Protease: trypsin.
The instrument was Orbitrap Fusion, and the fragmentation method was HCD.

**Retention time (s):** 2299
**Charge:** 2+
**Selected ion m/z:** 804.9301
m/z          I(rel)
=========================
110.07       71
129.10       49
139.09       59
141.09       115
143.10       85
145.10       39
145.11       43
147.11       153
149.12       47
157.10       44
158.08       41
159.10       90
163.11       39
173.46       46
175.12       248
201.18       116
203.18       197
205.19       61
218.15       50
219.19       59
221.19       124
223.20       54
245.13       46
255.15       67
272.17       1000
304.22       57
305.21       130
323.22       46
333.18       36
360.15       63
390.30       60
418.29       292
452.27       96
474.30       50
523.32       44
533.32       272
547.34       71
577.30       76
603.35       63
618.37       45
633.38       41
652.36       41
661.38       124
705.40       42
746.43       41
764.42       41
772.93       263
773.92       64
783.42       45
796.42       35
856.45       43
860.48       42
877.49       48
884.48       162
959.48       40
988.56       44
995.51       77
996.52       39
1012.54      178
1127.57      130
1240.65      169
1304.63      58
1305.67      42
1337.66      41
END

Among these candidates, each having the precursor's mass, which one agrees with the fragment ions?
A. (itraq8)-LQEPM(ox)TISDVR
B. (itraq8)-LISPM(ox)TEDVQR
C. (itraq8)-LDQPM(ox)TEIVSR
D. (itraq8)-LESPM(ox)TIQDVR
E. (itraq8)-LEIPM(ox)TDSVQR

Final answer: C, (itraq8)-LDQPM(ox)TEIVSR.

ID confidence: 99%
Interpreted peaks:
* 418.29 = b1
* 533.32 = b2
* 772.93 = precursor-CH4SO²⁺
* 175.12 = y1
* 1012.54 = y9-CH4SO
* 884.48 = y8-CH4SO
* 1127.57 = y10-CH4SO
* 661.38 = b3
* 603.35 = y5
* 390.30 = a1
* 474.30 = y4
* 245.13 = y2-NH3
* 633.38 = a3
* 796.42 = precursor-NH3²⁺